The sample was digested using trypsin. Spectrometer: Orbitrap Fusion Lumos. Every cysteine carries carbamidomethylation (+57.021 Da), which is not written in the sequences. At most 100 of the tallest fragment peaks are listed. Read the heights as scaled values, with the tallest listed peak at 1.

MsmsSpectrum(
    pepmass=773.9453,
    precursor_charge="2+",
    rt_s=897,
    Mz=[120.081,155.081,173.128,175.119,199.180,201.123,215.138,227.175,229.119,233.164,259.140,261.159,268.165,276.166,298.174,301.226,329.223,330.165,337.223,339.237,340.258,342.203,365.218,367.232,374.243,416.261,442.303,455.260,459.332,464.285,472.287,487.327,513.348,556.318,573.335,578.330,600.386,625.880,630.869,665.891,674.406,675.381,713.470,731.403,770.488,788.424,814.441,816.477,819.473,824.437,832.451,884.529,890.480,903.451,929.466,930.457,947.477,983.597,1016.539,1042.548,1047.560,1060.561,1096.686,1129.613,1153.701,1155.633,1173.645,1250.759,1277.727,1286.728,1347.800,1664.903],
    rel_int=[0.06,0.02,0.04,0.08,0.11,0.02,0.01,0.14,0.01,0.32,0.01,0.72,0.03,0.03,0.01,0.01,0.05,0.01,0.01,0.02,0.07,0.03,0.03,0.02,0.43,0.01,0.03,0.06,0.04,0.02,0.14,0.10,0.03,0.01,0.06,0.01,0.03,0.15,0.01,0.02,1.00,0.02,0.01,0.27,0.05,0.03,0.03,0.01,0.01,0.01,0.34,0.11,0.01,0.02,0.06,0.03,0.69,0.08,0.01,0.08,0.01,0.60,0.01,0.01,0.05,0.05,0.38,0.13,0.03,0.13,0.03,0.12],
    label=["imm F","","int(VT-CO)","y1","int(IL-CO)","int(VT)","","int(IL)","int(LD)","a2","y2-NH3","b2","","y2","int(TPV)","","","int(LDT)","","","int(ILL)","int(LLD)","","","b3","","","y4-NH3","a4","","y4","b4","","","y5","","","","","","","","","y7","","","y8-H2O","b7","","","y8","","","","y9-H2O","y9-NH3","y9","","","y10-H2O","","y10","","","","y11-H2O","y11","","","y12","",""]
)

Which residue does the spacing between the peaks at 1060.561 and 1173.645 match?
The gap amounts to 113.084; the matching residue is leucine or isoleucine (L/I) at residue mass 113.084.

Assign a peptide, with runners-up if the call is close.
LFILLDTGTTPVTR
Estimated confidence: 99%
Alternative assignments: none

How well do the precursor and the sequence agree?
Error in ppm: -0.4 (calculated m/z 773.9456).

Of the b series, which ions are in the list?
b2, b3, b4 and b7.

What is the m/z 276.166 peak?
m/z 276.166 = y2; the last 2 residues (TR), charge 1+.